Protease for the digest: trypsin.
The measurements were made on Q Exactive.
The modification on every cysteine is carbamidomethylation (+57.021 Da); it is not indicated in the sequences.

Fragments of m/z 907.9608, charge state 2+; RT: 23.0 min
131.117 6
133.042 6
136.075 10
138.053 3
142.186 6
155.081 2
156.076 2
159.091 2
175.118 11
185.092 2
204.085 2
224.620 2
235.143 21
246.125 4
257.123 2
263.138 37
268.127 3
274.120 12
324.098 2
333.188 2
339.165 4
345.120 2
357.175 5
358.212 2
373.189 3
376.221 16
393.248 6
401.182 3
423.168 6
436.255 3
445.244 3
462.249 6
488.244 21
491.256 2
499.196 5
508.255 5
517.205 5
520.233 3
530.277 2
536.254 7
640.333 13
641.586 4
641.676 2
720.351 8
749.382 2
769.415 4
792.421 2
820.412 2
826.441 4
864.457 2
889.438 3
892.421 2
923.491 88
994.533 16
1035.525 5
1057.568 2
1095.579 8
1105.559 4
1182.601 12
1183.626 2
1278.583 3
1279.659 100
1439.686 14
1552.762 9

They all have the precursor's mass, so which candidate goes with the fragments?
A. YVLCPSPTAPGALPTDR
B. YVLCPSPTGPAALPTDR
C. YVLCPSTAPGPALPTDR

(C)

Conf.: 0.99
What each peak is: 133.04 = Imm-C(cam), 136.08 = Imm-Y, 155.08 = internal-PG, 175.12 = y1, 185.09 = internal-PS, 235.14 = a2, 246.13 = internal-LC-CO, 263.14 = b2, 274.12 = internal-LC, 345.12 = internal-CPS, 357.18 = internal-PSTA, 358.21 = b3-H2O, 373.19 = internal-VLC, 376.22 = b3, 436.26 = internal-PGPAL, 462.25 = y9 2+, 488.24 = y4, 508.26 = a4, 536.25 = b4, 640.33 = y13 2+, 769.42 = y7, 826.44 = y8, 892.42 = b8, 923.49 = y9, 994.53 = y10, 1095.58 = y11, 1182.60 = y12, 1279.66 = y13, 1439.69 = y14, 1552.76 = y15